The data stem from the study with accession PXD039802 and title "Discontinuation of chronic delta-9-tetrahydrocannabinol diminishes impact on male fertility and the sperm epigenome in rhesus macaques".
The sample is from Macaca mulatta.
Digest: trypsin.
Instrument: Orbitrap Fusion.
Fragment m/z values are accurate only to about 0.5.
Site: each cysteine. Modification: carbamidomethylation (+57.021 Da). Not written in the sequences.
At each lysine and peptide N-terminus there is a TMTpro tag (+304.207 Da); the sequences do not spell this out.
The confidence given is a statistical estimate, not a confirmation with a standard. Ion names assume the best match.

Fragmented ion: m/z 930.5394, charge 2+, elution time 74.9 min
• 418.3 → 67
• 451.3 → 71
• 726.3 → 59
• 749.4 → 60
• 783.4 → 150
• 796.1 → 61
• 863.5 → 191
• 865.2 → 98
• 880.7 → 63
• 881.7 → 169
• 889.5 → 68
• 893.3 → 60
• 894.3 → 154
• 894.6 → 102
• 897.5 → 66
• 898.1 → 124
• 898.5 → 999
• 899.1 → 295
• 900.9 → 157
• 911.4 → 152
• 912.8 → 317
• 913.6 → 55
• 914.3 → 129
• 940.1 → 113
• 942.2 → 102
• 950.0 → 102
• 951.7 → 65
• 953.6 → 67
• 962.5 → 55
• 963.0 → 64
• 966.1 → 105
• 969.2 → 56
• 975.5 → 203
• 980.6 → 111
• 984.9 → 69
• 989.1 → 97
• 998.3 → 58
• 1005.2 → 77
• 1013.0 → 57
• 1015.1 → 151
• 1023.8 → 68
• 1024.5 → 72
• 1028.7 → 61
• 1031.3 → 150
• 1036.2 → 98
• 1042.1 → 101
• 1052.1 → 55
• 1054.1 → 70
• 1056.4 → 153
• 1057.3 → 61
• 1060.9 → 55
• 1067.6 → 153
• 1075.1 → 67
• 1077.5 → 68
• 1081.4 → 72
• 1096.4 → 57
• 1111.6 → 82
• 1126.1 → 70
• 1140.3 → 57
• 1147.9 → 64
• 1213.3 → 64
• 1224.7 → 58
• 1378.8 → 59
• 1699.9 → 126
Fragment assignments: {"y1": 451.3, "y4": 726.3, "y5": 783.4, "y7": 911.4, "y8": 1024.5, "y9": 1111.6, "y10": 1224.7, "b1": 418.3, "b4": 749.4, "b8": 1077.5, "y7-H2O": 893.3, "y7-NH3": 894.3}
Leading candidate: LAM[Oxidation]LSLGAGSSTK
Conf.: high, 90%
Modified residues: oxidation on M3 | Elemental formula: C68[13C]14H144N16[15N]4O25S | Cleavages seen: 8 of 12 | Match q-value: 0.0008 | Measured neutral mass: 1859.064 Da